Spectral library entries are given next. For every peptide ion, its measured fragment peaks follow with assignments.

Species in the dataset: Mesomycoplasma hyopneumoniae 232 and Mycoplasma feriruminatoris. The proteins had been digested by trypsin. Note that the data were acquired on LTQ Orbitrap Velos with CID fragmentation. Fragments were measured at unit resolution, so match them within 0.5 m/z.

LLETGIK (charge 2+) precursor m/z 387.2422
147.1 ... 1 y1
175.0 ... 1
199.1 ... 32 a2
200.1 ... 2
227.1 ... 21 b2
228.1 ... 2
232.1 ... 1
317.3 ... 1
324.1 ... 1
345.3 ... 1
356.2 ... 2 b3
418.3 ... 9 y4
419.3 ... 1 y4 iso1
529.3 ... 6 y5-H2O
530.3 ... 1
547.3 ... 100 y5
548.3 ... 17 y5 iso1
627.5 ... 1
660.4 ... 15 y6
661.4 ... 3 y6 iso1
ID confidence: 95%

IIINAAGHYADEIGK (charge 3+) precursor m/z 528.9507
199.1 ... 5 a2
227.1 ... 4 b2
405.3 ... 4
419.0 ... 2
424.9 ... 1
427.1 ... 2
427.9 ... 1
432.4 ... 2
434.4 ... 3
439.8 ... 1
441.0 ... 2
441.8 ... 2
446.4 ... 2
447.4 ... 5
448.5 ... 2
453.5 ... 4
454.4 ... 3
455.4 ... 2
456.3 ... 6
460.3 ... 6
461.5 ... 4
462.3 ... 6
463.3 ... 2
466.9 ... 1
469.4 ... 5
470.4 ... 4
475.1 ... 4
475.8 ... 3
477.3 ... 2
478.3 ... 3
482.4 ... 5
484.0 ... 13
484.8 ... 9
488.4 ... 1
491.1 ... 4
491.9 ... 3
497.2 ... 3
497.8 ... 3
566.4 ... 3 y11^2
616.4 ... 2
623.4 ... 13 y12^2
671.4 ... 3
680.0 ... 100 y13^2
680.8 ... 3
715.4 ... 1
736.5 ... 9 y14^2
853.3 ... 3
854.4 ... 2
ID confidence: 99%

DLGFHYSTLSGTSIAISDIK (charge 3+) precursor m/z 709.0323
260.1 ... 16 y2
375.2 ... 19 y3
462.3 ... 29 y4
463.2 ... 8 y4 iso1
493.9 ... 12
537.4 ... 19
561.5 ... 19 b10^2
575.2 ... 57 y5
576.4 ... 20 y5 iso1
581.0 ... 10 b11-H2O^2
608.7 ... 15
609.5 ... 20
622.5 ... 9
627.4 ... 15
631.5 ... 29
640.5 ... 22 b12^2
644.7 ... 8
646.4 ... 100 y6
647.4 ... 39 y6 iso1
648.5 ... 8
652.6 ... 19
657.4 ... 9
664.6 ... 12
665.6 ... 58
666.5 ... 22
675.0 ... 51 b13-H2O^2
675.9 ... 18
722.6 ... 26
731.6 ... 56 b14-H2O^2
732.5 ... 11
740.6 ... 15 b14^2
757.8 ... 11
758.5 ... 11
759.4 ... 42 y7
760.5 ... 14 y7 iso1
766.8 ... 26 b15-H2O^2
767.5 ... 44
776.2 ... 50 b15^2
776.9 ... 9
823.7 ... 28
832.6 ... 38 b16^2
833.5 ... 12
846.5 ... 30 y8
847.5 ... 16 y8 iso1
850.5 ... 10
857.9 ... 11
867.3 ... 28
876.2 ... 71 b17^2
877.0 ... 28
904.6 ... 14
915.8 ... 13
921.5 ... 18 b8
925.1 ... 11
933.8 ... 10 b18^2
940.6 ... 13
981.7 ... 14
986.5 ... 9
990.2 ... 41 b19^2
991.1 ... 14
1034.5 ... 19 b9
1035.5 ... 13 b9 iso1
1073.7 ... 16
1074.6 ... 12
1121.6 ... 9 b10
ID confidence: 99%

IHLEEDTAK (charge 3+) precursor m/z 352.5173
129.1 ... 9 y1-H2O
130.0 ... 16 y1-NH3
147.1 ... 11 y1
160.1 ... 6 y3^2
187.1 ... 27
200.2 ... 7 y2-H2O
208.5 ... 9
215.1 ... 18
217.5 ... 12
218.2 ... 27 y2
231.1 ... 13
233.2 ... 24
234.1 ... 9
241.1 ... 6
247.2 ... 39 b4^2
251.1 ... 45 b2
259.1 ... 6
264.2 ... 22
273.2 ... 12
288.6 ... 19
289.2 ... 8
296.8 ... 13
297.8 ... 28
302.7 ... 63 b5-H2O^2
311.7 ... 66 b5^2
315.3 ... 10
319.3 ... 100 y3
320.2 ... 14
322.5 ... 8
324.4 ... 9
325.3 ... 7
360.3 ... 14
364.2 ... 35 b3
369.3 ... 39 b6^2
376.3 ... 16
380.0 ... 6
385.3 ... 19
387.8 ... 6
394.3 ... 18
396.8 ... 7
403.3 ... 7 y7^2
410.6 ... 8
416.2 ... 42
417.2 ... 8
419.8 ... 26 b7^2
428.3 ... 14
432.3 ... 7
434.2 ... 93 y4
435.3 ... 19 y4 iso1
444.9 ... 25
453.9 ... 23
462.9 ... 22
471.9 ... 12 y8^2
489.3 ... 46
490.3 ... 13
491.2 ... 6
493.3 ... 66 b4
494.3 ... 16 b4 iso1
527.2 ... 10
545.3 ... 21
563.3 ... 20 y5
604.4 ... 6 b5-H2O
622.3 ... 19 b5
638.3 ... 9
ID confidence: 99%